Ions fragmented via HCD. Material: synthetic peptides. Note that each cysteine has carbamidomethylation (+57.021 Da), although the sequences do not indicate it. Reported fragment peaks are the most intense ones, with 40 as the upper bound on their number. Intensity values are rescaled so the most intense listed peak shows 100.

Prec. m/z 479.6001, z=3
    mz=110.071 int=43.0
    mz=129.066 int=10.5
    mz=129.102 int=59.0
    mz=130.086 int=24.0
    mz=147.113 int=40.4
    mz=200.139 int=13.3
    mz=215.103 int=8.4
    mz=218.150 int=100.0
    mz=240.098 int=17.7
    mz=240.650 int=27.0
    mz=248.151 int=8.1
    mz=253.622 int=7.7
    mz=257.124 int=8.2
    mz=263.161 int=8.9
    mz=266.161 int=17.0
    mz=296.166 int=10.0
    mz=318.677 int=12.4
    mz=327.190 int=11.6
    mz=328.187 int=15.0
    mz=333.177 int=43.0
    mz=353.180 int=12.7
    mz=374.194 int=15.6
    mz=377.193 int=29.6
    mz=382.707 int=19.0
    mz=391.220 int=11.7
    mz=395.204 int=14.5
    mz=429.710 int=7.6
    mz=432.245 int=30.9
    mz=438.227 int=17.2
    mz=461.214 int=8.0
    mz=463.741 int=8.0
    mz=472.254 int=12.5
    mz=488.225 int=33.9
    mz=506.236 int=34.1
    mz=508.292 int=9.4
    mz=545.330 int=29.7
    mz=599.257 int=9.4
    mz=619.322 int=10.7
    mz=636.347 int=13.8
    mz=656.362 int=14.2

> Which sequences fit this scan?
HKELQQQLVDAK (confidence 99%)

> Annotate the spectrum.
y2 (218.150), y1-H2O (129.102), y3 (333.177), immonium H (110.071), y1 (147.113), y4 (432.245), y5 (545.330), b3-H2O (377.193), y1-NH3 (130.086), b6++ (382.707), b7-NH3++ (438.227), b2 (266.161), b6-NH3++ (374.194), int LVD (328.187), b3 (395.204), y6-NH3 (656.362), b5 (636.347), y2-H2O (200.139), b5++ (318.677), b5-NH3 (619.322), b4 (508.292), int VD (215.103), int QQ (257.124), b2-H2O (248.151)